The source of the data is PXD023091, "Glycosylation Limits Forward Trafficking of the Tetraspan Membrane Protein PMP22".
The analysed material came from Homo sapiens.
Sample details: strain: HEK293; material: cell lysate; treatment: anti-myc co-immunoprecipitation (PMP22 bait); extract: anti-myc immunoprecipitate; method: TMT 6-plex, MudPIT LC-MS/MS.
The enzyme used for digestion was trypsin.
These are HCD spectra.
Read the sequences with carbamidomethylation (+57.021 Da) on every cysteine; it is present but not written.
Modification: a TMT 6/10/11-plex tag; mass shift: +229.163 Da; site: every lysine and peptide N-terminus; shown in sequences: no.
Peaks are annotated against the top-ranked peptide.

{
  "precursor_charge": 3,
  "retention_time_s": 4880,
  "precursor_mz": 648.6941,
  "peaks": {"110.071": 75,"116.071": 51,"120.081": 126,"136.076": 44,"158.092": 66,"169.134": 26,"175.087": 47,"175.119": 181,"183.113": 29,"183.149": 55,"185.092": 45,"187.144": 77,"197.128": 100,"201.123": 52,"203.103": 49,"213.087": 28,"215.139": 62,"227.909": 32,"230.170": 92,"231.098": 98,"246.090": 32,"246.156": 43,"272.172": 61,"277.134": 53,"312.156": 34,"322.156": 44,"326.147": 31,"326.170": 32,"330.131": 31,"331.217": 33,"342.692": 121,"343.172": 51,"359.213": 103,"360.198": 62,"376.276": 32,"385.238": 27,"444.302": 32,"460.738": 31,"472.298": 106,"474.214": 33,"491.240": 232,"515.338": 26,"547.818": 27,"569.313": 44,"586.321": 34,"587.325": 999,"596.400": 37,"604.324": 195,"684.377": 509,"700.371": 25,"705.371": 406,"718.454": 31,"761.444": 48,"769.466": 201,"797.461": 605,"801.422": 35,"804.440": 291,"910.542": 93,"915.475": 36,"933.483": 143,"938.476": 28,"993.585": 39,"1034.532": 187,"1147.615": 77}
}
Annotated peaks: 175.119 = y1; 246.156 = y2; 360.198 = y3; 491.240 = y4; 604.324 = y5; 705.371 = y6; 804.440 = y7; 933.483 = y8; 1034.532 = y9; 1147.615 = y10; 359.213 = b1; 472.298 = b2; 587.325 = b3; 684.377 = b4; 797.461 = b5; 910.542 = b6; 158.092 = y1-NH3; 343.172 = y3-NH3; 474.214 = y4-NH3; 915.475 = y8-H2O; 569.313 = b3-H2O; 993.585 = b7-H2O; 331.217 = a1; 444.302 = a2; 769.466 = a5; 183.113 = VT-H2O internal; 185.092 = DP-CO internal; 187.144 = LT-CO internal; 197.128 = LT-H2O internal; 201.123 = VT internal; 203.103 = TE-CO internal; 213.087 = DP internal; 215.139 = LT internal; 231.098 = TE internal; 246.090 = MN internal; 326.170 = LDP internal; 230.170 = intact tag
Possible identities:
1. ELDPILTEVTLMNAR - 99%
Modified residues: only the fixed ones | Chemical formula: C82[13C]4H147N20[15N]O27S | Intensity explained: 82% | Backbone bonds with an ion: 14 of 14 | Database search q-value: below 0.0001 | Order not fixed by the main ion series: none